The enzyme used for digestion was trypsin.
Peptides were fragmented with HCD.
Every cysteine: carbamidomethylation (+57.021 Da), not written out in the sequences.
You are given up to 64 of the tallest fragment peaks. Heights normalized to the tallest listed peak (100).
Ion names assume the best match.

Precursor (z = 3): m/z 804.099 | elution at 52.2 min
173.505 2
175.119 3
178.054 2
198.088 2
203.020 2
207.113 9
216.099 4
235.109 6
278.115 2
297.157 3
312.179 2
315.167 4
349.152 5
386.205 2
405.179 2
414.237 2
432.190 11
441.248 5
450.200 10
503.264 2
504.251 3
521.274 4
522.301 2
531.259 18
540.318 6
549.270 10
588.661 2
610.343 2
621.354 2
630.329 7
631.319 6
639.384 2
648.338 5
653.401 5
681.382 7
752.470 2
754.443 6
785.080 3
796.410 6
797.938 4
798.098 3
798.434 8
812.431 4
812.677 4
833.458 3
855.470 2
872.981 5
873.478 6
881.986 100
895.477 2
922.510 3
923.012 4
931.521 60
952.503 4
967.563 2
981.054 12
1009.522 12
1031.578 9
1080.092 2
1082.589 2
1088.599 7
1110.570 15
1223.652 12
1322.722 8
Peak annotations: 175.119 [y(1)], 198.088 [NT-H2O internal], 207.113 [a(2)], 216.099 [NT internal], 235.109 [b(2)], 278.115 [YN internal], 297.157 [NTV-H2O internal], 312.179 [y(2)], 315.167 [NTV internal], 349.152 [b(3)], 414.237 [NTVV internal], 432.190 [b(4)-H2O], 441.248 [PASGK internal], 450.200 [b(4)], 521.274 [a(5)], 531.259 [b(5)-H2O], 540.318 [PASGKV internal], 549.270 [b(5)], 610.343 [y(5)], 630.329 [b(6)-H2O], 648.338 [b(6)], 681.382 [y(6)], 796.410 [y(7)], 797.938 [y(16)++], 798.098 [precursor-H2O+++], 798.434 [precursor-NH3+++], 833.458 [y(17)++], 872.981 [y(18)-H2O++], 873.478 [y(18)-NH3++], 881.986 [y(18)++], 895.477 [y(8)], 922.510 [y(19)-H2O++], 923.012 [y(19)-NH3++], 931.521 [y(19)++], 952.503 [y(9)], 981.054 [y(20)++], 1009.522 [y(10)], 1031.578 [y(21)++], 1080.092 [y(22)-NH3++], 1088.599 [y(22)++], 1110.570 [y(11)], 1223.652 [y(12)], 1322.722 [y(13)]
Peptide candidates:
1. AYNTVVPASGKVLTGGVDANALHR (near certain, 99%)
Theoretical neutral mass: 2409.2765 Da | Matched intensity: 87% | Cleavages seen: 18 of 23 | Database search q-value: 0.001 | Precursor neutral mass: 2409.275 Da | Order taken from the database: A1-Y2, S9-K11, N20-L22